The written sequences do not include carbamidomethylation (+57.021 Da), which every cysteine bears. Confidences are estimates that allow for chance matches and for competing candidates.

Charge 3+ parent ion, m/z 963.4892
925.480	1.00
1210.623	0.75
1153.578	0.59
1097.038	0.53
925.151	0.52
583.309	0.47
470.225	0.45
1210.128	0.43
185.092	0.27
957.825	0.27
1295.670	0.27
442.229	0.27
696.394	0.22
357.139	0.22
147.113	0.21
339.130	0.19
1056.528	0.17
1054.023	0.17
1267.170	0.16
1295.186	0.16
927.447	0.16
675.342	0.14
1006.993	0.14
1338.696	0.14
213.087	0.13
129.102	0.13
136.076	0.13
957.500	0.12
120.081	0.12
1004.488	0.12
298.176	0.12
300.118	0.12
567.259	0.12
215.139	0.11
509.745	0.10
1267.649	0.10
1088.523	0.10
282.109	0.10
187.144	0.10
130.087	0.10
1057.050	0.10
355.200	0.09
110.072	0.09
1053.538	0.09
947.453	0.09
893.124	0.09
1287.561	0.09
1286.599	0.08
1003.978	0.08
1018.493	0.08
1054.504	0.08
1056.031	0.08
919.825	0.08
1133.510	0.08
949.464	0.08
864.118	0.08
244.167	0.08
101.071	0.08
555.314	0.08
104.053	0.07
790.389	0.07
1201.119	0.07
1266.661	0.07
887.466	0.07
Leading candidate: DPSGLLISVIRTLSTSDDVEDRENEK (0.99)
PTMs: none | Calculated mass: 2887.4411 Da | Precursor mass error: +1.6 ppm | Backbone bonds with an ion: 14 of 25 | Precursor neutral mass: 2887.446 Da | Order not shown by the fragments: R11-D17, V19-D21, R22-E25
Annotated peaks: 129.102 is y1-H2O, 130.087 is y1-NH3, 147.113 is y1, 185.092 is a2, 187.144 is TL-CO internal, 213.087 is b2, 215.139 is TL internal, 282.109 is b3-H2O, 300.118 is b3, 339.130 is b4-H2O, 355.200 is PSGL internal, 357.139 is b4, 442.229 is a5, 470.225 is b5, 509.745 is y8++, 555.314 is a6, 567.259 is y9++, 583.309 is b6, 675.342 is y5, 696.394 is b7, 925.151 is y25+++, 925.480 is y25+++ 13C, 947.453 is y16++, 957.500 is prec-H2O+++, 957.825 is prec-NH3+++, 1003.978 is y17++, 1004.488 is y17++ 13C, 1018.493 is y8, 1053.538 is y18++, 1088.523 is y19-NH3++, 1097.038 is y19++, 1133.510 is y9, 1153.578 is y20++, 1201.119 is y21-H2O++, 1210.128 is y21++, 1210.623 is y21++ 13C, 1266.661 is y22++, 1267.170 is y22++ 13C, 1295.186 is y23++, 1338.696 is y24++

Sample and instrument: Source organism: Homo sapiens. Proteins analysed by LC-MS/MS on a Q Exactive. Conditions of this sample: method: Q Exactive, LC-MS/MS. Proteins were proteolysed with trypsin. The spectra were recorded with HCD fragmentation.